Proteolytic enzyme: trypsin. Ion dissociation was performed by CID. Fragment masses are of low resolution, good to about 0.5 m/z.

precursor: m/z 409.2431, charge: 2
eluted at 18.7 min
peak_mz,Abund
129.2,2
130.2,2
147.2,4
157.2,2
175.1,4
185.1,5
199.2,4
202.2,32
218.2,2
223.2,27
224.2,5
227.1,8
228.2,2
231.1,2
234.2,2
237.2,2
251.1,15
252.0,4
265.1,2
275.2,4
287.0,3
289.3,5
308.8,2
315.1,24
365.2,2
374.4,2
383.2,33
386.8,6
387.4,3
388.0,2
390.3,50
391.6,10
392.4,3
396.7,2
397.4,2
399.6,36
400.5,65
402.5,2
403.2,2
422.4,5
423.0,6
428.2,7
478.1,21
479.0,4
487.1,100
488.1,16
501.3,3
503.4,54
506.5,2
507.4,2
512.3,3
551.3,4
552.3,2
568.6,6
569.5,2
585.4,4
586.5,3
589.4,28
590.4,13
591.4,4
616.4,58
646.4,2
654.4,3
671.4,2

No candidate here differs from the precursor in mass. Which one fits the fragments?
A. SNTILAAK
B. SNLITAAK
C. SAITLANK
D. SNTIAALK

B, namely SNLITAAK.

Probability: 95%
Fragment annotation: 147.2 = y1, 185.1 = b2-NH3, 202.2 = b2, 218.2 = y2, 289.3 = y3, 315.1 = b3, 390.3 = y4, 400.5 = p-H2O^2, 428.2 = b4, 501.3 = a5, 503.4 = y5, 512.3 = b5-NH3, 616.4 = y6, 654.4 = b7-NH3, 671.4 = b7